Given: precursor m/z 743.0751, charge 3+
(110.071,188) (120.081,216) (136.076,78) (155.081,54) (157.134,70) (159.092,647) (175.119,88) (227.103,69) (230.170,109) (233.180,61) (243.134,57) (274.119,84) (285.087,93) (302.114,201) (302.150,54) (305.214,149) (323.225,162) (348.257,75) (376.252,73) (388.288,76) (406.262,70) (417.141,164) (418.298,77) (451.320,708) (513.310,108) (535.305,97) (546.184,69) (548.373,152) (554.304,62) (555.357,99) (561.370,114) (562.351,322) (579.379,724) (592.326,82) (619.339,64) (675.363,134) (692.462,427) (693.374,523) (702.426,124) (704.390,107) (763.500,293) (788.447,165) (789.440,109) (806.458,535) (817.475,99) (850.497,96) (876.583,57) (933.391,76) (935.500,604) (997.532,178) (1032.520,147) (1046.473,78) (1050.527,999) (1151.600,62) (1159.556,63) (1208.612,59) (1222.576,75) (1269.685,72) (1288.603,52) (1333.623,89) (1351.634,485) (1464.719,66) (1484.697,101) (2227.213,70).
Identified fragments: 159.09: imm. W, 243.13: int. LE, 274.12: int. DW-CO, 302.11: int. DW, 305.21: tag ion, 406.26: b1, 417.14: int. DWD, 451.32: y1, 535.31: b2, 546.18: int. EDWD, 561.37: y2-H2O, 562.35: y2-NH3, 579.38: y2, 592.33: b3, 675.36: b4-H2O, 692.46: y3, 693.37: b4, 763.50: y4, 788.45: b5-H2O, 806.46: b5, 876.58: y5, 935.50: b6, 1032.52: b7-H2O, 1050.53: b7, 1333.62: b9-H2O, 1351.63: b9, 1464.72: b10, 2227.21: parent
Proposed sequence: [TMTpro]-TEGTLEDWDLAIQK[TMTpro]
Estimated probability: 99%
Molecular formula: C87[13C]14H161N19[15N]4O32 | Monoisotopic mass: 2226.2029 Da | Error: +0.3 ppm | Matched intensity: 71% | Bonds covered: 12 of 13 | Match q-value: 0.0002 | Source protein: Spliceosome associated factor 3, U4/U6 recycling protein (Sart3, D3ZAS8) | Protein's organism: Rattus norvegicus | Residues whose order the peaks leave open: W8-D9

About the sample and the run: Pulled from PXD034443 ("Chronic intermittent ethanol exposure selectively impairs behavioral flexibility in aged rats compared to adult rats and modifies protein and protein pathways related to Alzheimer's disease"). Material from Rattus norvegicus was analysed. Sample conditions: material: hippocampus; time: aged (70 weeks old at start); tmt mix: ethanol gavage and water gavage rats; fraction: 21. The peptides come from proteins digested with trypsin. Run on Q Exactive HF.